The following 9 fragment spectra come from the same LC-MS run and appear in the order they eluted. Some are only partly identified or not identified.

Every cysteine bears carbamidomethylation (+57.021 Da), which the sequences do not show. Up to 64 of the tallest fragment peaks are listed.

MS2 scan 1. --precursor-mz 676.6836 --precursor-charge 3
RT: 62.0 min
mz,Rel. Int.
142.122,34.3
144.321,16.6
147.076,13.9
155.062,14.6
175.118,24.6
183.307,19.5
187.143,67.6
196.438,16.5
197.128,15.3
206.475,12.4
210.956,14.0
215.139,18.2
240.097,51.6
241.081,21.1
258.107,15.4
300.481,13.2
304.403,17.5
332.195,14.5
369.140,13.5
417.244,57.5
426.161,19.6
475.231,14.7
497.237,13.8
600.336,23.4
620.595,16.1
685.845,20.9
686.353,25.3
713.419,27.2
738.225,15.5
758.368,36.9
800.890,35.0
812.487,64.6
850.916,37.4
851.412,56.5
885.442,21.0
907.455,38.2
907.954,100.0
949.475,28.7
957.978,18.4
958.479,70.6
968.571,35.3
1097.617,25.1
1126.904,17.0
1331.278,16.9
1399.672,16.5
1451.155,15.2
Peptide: ITITNDQNRLTPEDIER, probability 0.90
Modified residues: none
Precursor mass error: +0.3 ppm
Backbone bonds with an ion: 6 of 16
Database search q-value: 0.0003
Source protein: Endoplasmic reticulum chaperone BIP (HSPA5, A0A671V0X6)
Location: 530-546
Taxon: Sparus aurata
Precursor neutral mass: 2027.029 Da
Fragment assignments: 175.12 y1 +R, 417.24 y3 +IE, 758.37 y6 +PED, 850.92 y14(2+), 907.46 y15(2+) +I, 957.98 y16(2+) +T, 215.14 b2 +IT, 949.48 y16-17(2+), 197.13 b2-18, 187.14 a2, 851.41 y14(2+) M+1

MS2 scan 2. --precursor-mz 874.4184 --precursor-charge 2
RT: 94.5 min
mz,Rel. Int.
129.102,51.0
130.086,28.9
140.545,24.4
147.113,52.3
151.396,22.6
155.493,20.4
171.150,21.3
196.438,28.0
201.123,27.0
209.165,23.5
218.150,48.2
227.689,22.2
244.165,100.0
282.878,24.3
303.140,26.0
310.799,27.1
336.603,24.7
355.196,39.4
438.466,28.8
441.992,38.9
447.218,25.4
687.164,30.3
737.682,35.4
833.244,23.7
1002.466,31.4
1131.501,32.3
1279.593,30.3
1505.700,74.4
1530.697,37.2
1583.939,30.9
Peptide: GDYYRYLAEVAGGDAK, probability 0.90
Modified residues: none
Precursor mass error: +0.5 ppm
Backbone bonds with an ion: 5 of 15
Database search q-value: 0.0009
Source protein: 14-3-3 domain-containing protein (ywhaq, A0A671YPV9)
Location: 141-156
Taxon: Sparus aurata
Precursor neutral mass: 1746.822 Da
Fragment assignments: 147.11 y1 +K, 218.15 y2 +A, 447.22 y5 +GGD, 1002.47 b8, 1131.50 b9 +E, 129.10 y1-18, 130.09 y1-17, 201.12 y2-17

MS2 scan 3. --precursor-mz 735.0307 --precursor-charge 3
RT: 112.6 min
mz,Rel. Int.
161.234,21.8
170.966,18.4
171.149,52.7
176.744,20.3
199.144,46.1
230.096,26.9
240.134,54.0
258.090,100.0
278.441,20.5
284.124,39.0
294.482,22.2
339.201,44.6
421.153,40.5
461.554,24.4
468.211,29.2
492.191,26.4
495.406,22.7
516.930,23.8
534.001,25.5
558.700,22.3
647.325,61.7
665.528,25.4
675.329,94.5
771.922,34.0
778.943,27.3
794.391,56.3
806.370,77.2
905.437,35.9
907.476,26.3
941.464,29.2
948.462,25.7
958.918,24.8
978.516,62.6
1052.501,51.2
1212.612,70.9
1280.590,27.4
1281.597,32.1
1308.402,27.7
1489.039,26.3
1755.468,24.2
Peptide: VVVSAPSPDAPMFVMGVNEEK, probability 0.90
Modified residues: none
Precursor mass error: +0.1 ppm
Backbone bonds with an ion: 6 of 20
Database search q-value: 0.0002
Source protein: Glyceraldehyde-3-phosphate dehydrogenase (GAPDHS, A0A671WFH9)
Location: 118-138
Taxon: Sparus aurata
Precursor neutral mass: 2202.070 Da
Fragment assignments: 675.33 y6, 806.37 y7 +M, 905.44 y8 +V, 1052.50 y9 +F, 1280.59 y11 +PM, 199.14 b2 +VV, 171.15 a2, 284.12 int PDA, 468.21 int PSPDA, 1281.60 y11 M+1

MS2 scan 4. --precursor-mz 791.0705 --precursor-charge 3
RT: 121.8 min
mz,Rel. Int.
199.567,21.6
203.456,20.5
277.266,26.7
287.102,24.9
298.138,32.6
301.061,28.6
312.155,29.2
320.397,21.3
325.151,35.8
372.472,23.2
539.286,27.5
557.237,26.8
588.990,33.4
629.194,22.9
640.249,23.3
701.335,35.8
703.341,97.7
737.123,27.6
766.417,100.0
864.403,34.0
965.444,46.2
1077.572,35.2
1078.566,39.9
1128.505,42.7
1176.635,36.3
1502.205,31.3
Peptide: RLGPGGLDPVDVYESLPAEMQK, probability 0.60; none of these, probability 0.40
Precursor neutral mass: 2370.190 Da
Fragment assignments: 703.34 y6, 701.34 y20(3+), 766.42 b8, 1077.57 b11 +PVD, 539.29 b11(2+), 1176.64 b12 +V, 298.14 int PAE, 312.16 int DPV, 557.24 int PAEMQ, 1078.57 b11 M+1

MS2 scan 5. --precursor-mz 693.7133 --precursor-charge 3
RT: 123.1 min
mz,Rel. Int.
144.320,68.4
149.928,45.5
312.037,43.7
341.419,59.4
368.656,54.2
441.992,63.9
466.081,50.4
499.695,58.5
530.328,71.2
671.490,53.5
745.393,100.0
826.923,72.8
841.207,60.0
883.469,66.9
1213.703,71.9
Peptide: LSILYPATTGRNFDELLR, probability 0.50; LSLLYPATTGRNFDEILR, probability 0.10; none of these, probability 0.40
Precursor neutral mass: 2078.118 Da
Fragment assignments, assuming the first: 530.33 y4, 745.39 y13(2+), 826.92 y14(2+) +Y, 883.47 y15(2+) +L

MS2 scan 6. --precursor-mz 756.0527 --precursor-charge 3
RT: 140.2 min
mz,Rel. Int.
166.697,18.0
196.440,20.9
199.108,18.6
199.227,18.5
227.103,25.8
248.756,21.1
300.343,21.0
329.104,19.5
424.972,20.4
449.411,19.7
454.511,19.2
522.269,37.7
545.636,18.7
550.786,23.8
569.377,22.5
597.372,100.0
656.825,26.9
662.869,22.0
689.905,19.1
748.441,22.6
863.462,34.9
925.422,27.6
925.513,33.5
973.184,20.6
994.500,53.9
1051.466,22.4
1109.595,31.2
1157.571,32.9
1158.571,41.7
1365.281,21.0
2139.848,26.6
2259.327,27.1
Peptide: IRDLVPESQAYMDLLAFER, probability 0.90
Modified residues: none
Precursor mass error: -4.4 ppm
Backbone bonds with an ion: 6 of 18
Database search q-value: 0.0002
Source protein: SWI/SNF related BAF chromatin remodeling complex subunit D2 (SMARCD2, A0A671UHL1)
Location: 133-151
Taxon: Sparus aurata
Precursor neutral mass: 2265.136 Da
Fragment assignments: 522.27 y4, 748.44 y6 +LL, 863.46 y7 +D, 994.50 y8 +M, 1157.57 y9 +Y, 597.37 b5, 1109.60 b10, 569.38 a5, 1158.57 y9 M+1

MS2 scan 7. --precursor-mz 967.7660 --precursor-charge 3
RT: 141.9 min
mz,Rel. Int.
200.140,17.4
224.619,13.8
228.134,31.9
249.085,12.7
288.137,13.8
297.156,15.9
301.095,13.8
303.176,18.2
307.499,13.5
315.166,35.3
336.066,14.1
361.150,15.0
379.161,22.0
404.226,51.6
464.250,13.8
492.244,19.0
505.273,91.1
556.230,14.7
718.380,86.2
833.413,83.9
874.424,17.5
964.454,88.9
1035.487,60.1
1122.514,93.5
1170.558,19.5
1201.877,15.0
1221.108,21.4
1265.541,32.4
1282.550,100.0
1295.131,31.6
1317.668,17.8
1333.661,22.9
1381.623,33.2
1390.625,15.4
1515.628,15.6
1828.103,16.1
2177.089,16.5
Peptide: YTNLSYIGEGAYGMVCSAMDNVTTQR, probability 0.90
Modified residues: only the fixed ones
Precursor mass error: -0.6 ppm
Backbone bonds with an ion: 12 of 25
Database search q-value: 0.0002
Source protein: Mitogen-activated protein kinase (MAPK3, A0A671UCI2)
Location: 55-80
Taxon: Sparus aurata
Precursor neutral mass: 2900.276 Da
Fragment assignments: 303.18 y2 +QR, 404.23 y3 +T, 505.27 y4 +T, 718.38 y6 +NV, 833.41 y7 +D, 964.45 y8 +M, 1035.49 y9 +A, 1122.51 y10 +S, 1282.55 y11 +C, 1381.62 y12 +V, 379.16 b3 +YTN, 492.24 b4 +L, 1265.54 y11-17, 361.15 b3-18, 464.25 a4, 200.14 int NL-28, 228.13 int NL, 288.14 int GMV, 297.16 int NLS-18, 315.17 int NLS

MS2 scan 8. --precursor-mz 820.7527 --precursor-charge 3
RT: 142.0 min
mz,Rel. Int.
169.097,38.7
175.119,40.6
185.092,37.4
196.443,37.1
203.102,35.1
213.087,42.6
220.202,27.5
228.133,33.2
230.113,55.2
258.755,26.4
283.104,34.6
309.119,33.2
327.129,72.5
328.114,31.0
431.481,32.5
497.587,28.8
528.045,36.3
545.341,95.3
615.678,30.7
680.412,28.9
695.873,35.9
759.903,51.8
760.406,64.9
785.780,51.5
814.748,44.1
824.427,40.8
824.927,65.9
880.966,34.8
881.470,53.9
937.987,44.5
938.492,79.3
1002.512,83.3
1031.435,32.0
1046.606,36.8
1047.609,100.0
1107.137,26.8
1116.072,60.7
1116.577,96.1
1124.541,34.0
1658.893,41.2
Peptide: QTNLENLEQAFGVAERDLGVTR, probability 0.90
Modified residues: none
Precursor mass error: -1.7 ppm
Backbone bonds with an ion: 9 of 21
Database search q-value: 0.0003
Source protein: Plectin b (LOC115567390, A0A671WSJ2)
Location: 266-287
Taxon: Sparus aurata
Precursor neutral mass: 2459.236 Da
Fragment assignments: 175.12 y1 +R, 545.34 y5, 695.87 y13(2+), 759.90 y14(2+) +Q, 824.43 y15(2+) +E, 880.97 y16(2+) +L, 937.99 y17(2+) +N, 1002.51 y18(2+) +E, 1116.07 y20(2+) +NL, 230.11 b2 +QT, 213.09 b2-17, 327.13 b3-17, 814.75 precursor-18(3+), 228.13 int GVA, 760.41 y14(2+) M+1, 824.93 y15(2+) M+1, 881.47 y16(2+) M+1, 938.49 y17(2+) M+1, 1116.58 y20(2+) M+1

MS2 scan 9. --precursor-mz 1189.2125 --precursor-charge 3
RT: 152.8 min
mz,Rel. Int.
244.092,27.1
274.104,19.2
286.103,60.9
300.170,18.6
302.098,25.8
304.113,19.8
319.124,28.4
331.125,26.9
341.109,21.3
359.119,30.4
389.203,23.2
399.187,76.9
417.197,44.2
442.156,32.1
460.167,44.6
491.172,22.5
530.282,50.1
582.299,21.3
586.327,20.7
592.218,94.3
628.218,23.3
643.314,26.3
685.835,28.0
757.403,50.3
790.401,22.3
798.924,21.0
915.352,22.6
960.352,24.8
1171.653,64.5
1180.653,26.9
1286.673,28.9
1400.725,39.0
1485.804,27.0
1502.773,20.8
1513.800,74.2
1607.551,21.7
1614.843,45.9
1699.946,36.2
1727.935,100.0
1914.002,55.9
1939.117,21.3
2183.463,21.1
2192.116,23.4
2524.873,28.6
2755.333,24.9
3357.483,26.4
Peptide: DSTLIMQLLRDNLTLWTSENQADEGETGDGEN, probability 0.90
Modified residues: none
Precursor mass error: -0.2 ppm
Backbone bonds with an ion: 13 of 31
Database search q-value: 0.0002
Source protein: Tyrosine 3-monooxygenase/tryptophan 5-monooxygenase activation protein beta (YWHAB, A0A671XKB9)
Location: 213-244
Taxon: Sparus aurata
Precursor neutral mass: 3564.616 Da
Fragment assignments: 319.12 y3 +GEN, 491.17 y5 +GD, 592.22 y6 +T, 304.11 b3 +DST, 417.20 b4 +L, 530.28 b5 +I, 1171.65 b10, 586.33 b10(2+), 1286.67 b11 +D, 1400.73 b12 +N, 1513.80 b13 +L, 757.40 b13(2+), 1614.84 b14 +T, 1727.94 b15 +L, 1914.00 b16 +W, 244.09 y2-18, 302.10 y3-17, 286.10 b3-18, 399.19 b4-18, 643.31 b6-18, 798.92 b14-18(2+), 389.20 a4, 1485.80 a13, 1699.95 a15, 274.10 int TGD, 300.17 int LW, 331.13 int SEN, 359.12 int GDGE

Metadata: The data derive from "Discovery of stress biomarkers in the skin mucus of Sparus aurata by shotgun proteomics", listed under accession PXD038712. The sample comes from Sparus aurata. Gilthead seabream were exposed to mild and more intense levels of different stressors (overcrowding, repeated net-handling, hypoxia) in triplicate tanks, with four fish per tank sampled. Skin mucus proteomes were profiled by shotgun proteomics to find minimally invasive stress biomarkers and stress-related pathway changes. Conditions of this sample: material: skin mucus; treatment: hypoxia. The protease used was trypsin. Instrument = Q Exactive.